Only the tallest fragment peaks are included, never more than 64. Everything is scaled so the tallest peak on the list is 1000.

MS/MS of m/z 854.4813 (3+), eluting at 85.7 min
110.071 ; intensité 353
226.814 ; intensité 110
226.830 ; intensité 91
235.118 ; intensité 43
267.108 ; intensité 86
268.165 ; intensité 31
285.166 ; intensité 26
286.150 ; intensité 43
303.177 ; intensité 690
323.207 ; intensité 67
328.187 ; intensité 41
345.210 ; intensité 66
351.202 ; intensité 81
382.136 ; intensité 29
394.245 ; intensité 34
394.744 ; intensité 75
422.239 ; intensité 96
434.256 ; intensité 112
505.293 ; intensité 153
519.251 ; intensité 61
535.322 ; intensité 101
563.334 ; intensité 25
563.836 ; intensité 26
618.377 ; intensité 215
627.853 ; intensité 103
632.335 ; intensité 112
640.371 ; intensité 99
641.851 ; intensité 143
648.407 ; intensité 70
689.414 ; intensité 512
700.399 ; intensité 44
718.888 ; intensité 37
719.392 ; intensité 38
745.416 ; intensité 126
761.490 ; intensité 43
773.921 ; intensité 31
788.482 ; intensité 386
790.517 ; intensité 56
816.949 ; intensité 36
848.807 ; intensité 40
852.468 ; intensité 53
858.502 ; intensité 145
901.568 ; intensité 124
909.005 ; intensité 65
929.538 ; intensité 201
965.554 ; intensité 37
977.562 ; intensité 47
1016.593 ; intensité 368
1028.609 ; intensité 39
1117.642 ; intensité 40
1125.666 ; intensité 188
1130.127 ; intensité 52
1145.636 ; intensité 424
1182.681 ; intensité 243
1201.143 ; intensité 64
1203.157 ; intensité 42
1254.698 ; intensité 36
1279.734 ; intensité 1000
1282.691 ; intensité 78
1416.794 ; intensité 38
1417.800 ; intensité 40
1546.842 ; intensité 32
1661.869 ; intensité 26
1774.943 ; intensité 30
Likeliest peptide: [+304.2071]-EALAVLDEHPGPVALIITDQR (99%)
Modifications: a TMTpro tag on the N-terminus; Elemental formula: C108[13C]7H190N28[15N]2O35; Precursor mass error: +1.4 ppm; Bond coverage: 18 of 20; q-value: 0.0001; Organism: Bdellovibrio bacteriovorus
Peaks accounted for:
110.071 ; intensité 353 [Imm-H]
226.814 ; intensité 110 [?]
226.830 ; intensité 91 [?]
235.118 ; intensité 43 [internal HP]
267.108 ; intensité 86 [internal EH]
268.165 ; intensité 31 [internal PVA]
285.166 ; intensité 26 [y2-18]
286.150 ; intensité 43 [y2-17]
303.177 ; intensité 690 [y2]
323.207 ; intensité 67 [?]
328.187 ; intensité 41 [internal VLD]
345.210 ; intensité 66 [?]
351.202 ; intensité 81 [internal PGPV]
382.136 ; intensité 29 [internal DEH]
394.245 ; intensité 34 [?]
394.744 ; intensité 75 [?]
422.239 ; intensité 96 [internal PGPVA]
434.256 ; intensité 112 [b1]
505.293 ; intensité 153 [b2]
519.251 ; intensité 61 [y4]
535.322 ; intensité 101 [internal PGPVAL]
563.334 ; intensité 25 [y10^2]
563.836 ; intensité 26 [y10^2 isotope]
618.377 ; intensité 215 [b3]
627.853 ; intensité 103 [?]
632.335 ; intensité 112 [y5]
640.371 ; intensité 99 [y12^2]
641.851 ; intensité 143 [b9^2]
648.407 ; intensité 70 [?]
689.414 ; intensité 512 [b4]
700.399 ; intensité 44 [?]
718.888 ; intensité 37 [b11^2]
719.392 ; intensité 38 [b11^2 isotope]
745.416 ; intensité 126 [y6]
761.490 ; intensité 43 [?]
773.921 ; intensité 31 [?]
788.482 ; intensité 386 [b5]
790.517 ; intensité 56 [?]
816.949 ; intensité 36 [b13^2]
848.807 ; intensité 40 [prec-17^3]
852.468 ; intensité 53 [b14^2]
858.502 ; intensité 145 [y7]
901.568 ; intensité 124 [b6]
909.005 ; intensité 65 [b15^2]
929.538 ; intensité 201 [y8]
965.554 ; intensité 37 [b16^2]
977.562 ; intensité 47 [?]
1016.593 ; intensité 368 [b7]
1028.609 ; intensité 39 [y9]
1117.642 ; intensité 40 [a8]
1125.666 ; intensité 188 [y10]
1130.127 ; intensité 52 [b19^2]
1145.636 ; intensité 424 [b8]
1182.681 ; intensité 243 [y11]
1201.143 ; intensité 64 [?]
1203.157 ; intensité 42 [?]
1254.698 ; intensité 36 [a9]
1279.734 ; intensité 1000 [y12]
1282.691 ; intensité 78 [b9]
1416.794 ; intensité 38 [y13]
1417.800 ; intensité 40 [y13 isotope]
1546.842 ; intensité 32 [?]
1661.869 ; intensité 26 [?]
1774.943 ; intensité 30 [?]

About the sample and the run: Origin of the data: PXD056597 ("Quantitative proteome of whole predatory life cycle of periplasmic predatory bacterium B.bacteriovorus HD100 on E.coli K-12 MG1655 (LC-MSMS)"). Source species: Bdellovibrio bacteriovorus HD100. Sample details: strain: HD100 and K-12 MG1655; material: cell pellet; genotype: wild type; medium: Ca/HEPES buffer. Proteins were digested with trypsin. Instrument of acquisition: Orbitrap Fusion Lumos.